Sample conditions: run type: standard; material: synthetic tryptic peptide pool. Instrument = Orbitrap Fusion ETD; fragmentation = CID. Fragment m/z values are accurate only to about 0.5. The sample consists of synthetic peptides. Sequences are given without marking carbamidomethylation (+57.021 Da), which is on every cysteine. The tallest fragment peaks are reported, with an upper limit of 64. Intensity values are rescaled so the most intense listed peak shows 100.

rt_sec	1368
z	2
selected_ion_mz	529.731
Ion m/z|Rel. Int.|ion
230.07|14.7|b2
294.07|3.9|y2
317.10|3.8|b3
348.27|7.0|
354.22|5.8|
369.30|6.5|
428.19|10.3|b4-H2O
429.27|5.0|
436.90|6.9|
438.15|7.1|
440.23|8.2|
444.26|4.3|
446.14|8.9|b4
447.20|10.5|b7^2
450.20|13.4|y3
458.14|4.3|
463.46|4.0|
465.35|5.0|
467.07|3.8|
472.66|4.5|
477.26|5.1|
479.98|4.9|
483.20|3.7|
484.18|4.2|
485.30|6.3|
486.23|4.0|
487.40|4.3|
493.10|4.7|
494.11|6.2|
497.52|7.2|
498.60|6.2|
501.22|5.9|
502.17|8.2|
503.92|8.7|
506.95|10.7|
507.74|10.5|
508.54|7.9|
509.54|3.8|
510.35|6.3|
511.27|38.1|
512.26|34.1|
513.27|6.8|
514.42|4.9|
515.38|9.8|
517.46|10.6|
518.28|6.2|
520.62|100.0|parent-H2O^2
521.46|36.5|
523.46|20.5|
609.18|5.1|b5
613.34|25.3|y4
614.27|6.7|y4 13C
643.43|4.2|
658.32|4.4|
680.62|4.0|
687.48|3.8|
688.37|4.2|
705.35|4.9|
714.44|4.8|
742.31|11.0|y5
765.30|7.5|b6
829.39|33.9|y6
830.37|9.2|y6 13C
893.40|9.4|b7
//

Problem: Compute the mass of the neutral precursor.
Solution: It is 1057.447 Da, since (m/z − 1.00728) × 2 gives that value.

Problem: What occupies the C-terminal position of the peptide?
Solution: F, phenylalanine.

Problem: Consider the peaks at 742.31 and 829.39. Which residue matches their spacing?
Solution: The spacing comes out at 87.08. That corresponds to serine (S), residue mass 87.03.

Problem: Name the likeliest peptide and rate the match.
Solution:
  NDSEYRQF	very high, 99%

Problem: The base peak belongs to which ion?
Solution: m/z 520.62 is assigned as parent-H2O^2, that is, the whole peptide after loss of water.